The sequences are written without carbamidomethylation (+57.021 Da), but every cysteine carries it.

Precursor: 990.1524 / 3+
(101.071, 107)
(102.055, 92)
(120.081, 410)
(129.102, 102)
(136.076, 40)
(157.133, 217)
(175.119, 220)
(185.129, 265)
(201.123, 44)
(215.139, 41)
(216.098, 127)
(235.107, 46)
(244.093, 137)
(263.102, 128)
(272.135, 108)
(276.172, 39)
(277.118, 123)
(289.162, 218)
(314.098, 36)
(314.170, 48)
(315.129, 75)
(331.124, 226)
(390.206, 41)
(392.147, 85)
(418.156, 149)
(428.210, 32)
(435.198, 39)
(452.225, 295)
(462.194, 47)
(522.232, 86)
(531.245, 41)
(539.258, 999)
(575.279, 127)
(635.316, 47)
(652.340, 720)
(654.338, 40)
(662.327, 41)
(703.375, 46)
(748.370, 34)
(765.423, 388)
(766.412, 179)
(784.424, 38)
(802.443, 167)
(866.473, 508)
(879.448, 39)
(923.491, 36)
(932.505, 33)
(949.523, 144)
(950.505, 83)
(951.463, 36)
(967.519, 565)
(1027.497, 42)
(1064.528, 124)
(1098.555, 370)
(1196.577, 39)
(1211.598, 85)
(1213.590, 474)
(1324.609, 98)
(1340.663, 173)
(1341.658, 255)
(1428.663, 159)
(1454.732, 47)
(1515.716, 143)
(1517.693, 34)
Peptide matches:
1. IAENFKVFDFELSSQDMTTLLSYNR [almost certain]
Modified residues: none
Cleavages seen: 23 of 24
Organism: Homo sapiens
Observed mass: 2967.435 Da
Fragment matches:
101.071  Q immonium
102.055  E immonium
120.081  F immonium
136.076  Y immonium
157.133  a2
175.119  y1
185.129  b2
201.123  LS internal
215.139  TL internal
216.098  SQ internal
235.107  FD-CO internal
244.093  EN internal
263.102  FD internal
272.135  y2-NH3
276.172  FK internal
277.118  FE internal
289.162  y2
314.170  b3
315.129  AEN internal
331.124  SQD internal
392.147  DFE internal
418.156  SSQD internal
428.210  b4
435.198  y3-NH3
452.225  y3
462.194  AENF internal
522.232  y4-NH3
539.258  y4
575.279  b5
635.316  y5-NH3
652.340  y5
662.327  b11-NH3^2+
703.375  b6
765.423  y6
784.424  b7-H2O
802.443  b7
866.473  y7
949.523  b8
950.505  y8-NH3
967.519  y8
1064.528  b9
1098.555  y9
1196.577  y10-NH3
1211.598  b10
1213.590  y10
1324.609  y11-NH3
1340.663  b11
1341.658  y11
1428.663  y12
1515.716  y13

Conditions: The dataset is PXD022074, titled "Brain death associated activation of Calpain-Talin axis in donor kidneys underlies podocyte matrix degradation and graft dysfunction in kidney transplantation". organism=Homo sapiens. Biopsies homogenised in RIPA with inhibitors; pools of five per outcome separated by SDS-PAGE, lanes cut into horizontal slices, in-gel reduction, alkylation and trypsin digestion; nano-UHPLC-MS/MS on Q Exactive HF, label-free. Recorded for this sample: run type: fraction series; material: kidney cortex biopsy, pooled; fraction: gel slice 16. The enzyme used for digestion was trypsin. What were the spectra measured on? Q Exactive HF.